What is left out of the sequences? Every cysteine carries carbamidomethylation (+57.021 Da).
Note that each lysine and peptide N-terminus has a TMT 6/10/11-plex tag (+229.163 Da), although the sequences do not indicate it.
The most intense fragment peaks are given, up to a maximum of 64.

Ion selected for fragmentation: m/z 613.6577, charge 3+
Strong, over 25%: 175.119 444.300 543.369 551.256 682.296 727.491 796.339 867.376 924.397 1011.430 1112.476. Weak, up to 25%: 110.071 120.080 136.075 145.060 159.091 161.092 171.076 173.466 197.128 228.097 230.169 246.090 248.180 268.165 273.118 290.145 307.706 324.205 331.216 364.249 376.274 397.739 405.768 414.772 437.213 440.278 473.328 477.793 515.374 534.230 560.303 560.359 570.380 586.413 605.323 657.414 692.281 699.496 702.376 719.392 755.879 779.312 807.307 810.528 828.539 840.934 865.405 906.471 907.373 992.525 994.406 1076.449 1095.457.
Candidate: TLVAITSGANMNFDR - 0.99
Modifications: only the fixed ones | Chemical formula: C76[13C]4H132N21[15N]O25S | Intensity explained: 72% | From protein: Threonine dehydratase (CTHT_0048140, G0SAX5) | Protein's organism: Chaetomium thermophilum | Measured neutral mass: 1837.951 Da | Stretches of unproven order: A4-I5
Interpreted peaks:
120.080	Imm-F
145.060	internal SG
175.119	y1+
230.169	tag ion
246.090	internal NM
273.118	y2-NH3+
290.145	y2+
331.216	b1+
437.213	y3+
444.300	b2+
515.374	a3+
534.230	y4-NH3+
543.369	b3+
551.256	y4+
682.296	y5+
699.496	a5+
727.491	b5+
779.312	y6-NH3+
796.339	y6+
810.528	b6-H2O+
828.539	b6+
867.376	y7+
907.373	y8-NH3+
924.397	y8+
994.406	y9-NH3+
1011.430	y9+
1095.457	y10-NH3+
1112.476	y10+

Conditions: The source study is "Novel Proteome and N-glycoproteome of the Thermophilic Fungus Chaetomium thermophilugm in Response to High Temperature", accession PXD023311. The biological material was derived from Thermochaetoides thermophila. The sample: strain: CGMCC 3.17990; material: mycelium; medium: CCM medium; time: 3 days growth; temperature: 30, 50 and 55 °C mixed in one TMT set; fraction: 3. Digested with trypsin. Acquired on Q Exactive Plus with HCD.